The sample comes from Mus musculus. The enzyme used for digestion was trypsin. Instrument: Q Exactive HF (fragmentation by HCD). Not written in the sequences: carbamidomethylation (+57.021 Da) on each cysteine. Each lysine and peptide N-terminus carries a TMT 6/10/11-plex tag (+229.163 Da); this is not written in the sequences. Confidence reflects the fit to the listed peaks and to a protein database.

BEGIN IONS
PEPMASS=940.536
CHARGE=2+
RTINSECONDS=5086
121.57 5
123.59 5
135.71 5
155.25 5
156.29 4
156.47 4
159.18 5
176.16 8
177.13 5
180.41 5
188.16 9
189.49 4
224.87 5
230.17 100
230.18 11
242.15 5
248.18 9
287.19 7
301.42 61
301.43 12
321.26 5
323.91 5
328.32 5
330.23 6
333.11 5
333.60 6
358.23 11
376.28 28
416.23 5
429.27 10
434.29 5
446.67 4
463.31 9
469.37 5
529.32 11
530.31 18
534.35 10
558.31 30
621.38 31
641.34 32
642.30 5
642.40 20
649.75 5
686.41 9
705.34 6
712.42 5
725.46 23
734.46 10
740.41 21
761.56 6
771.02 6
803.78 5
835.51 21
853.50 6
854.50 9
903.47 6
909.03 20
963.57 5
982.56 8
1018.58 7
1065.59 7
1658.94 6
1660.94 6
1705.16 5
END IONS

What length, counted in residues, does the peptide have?
14 residues in total.

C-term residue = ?
Lysine, symbol K.

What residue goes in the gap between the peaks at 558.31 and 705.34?
The difference is 147.03, which corresponds to methionine (M) with oxidation, residue mass 147.04.

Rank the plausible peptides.
GAAEM[+15.9949]VLQTISASK - secure, 99%

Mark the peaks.
230.17 cleaved tag, 641.34 b5-CH4SO, 621.38 y4, 558.31 b4, 376.28 y1, 740.41 b6-CH4SO, 835.51 y6, 530.31 y8-NH3^2, 358.23 b2, 429.27 b3, 534.35 y3, 734.46 y5, 463.31 y2, 287.19 b1, 330.23 a2, 705.34 b5, 853.50 b7-CH4SO, 963.57 y7

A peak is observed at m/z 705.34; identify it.
At m/z 705.34: b5, corresponding to the first 5 residues (GAAEM), charge 1+.

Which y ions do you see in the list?
y1, y2, y3, y4, y5, y6 and y7.

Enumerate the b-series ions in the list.
b1, b2, b3, b4 and b5.

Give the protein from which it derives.
Ryanodine receptor 2 (Ryr2, E9Q401), residues 3734 to 3747.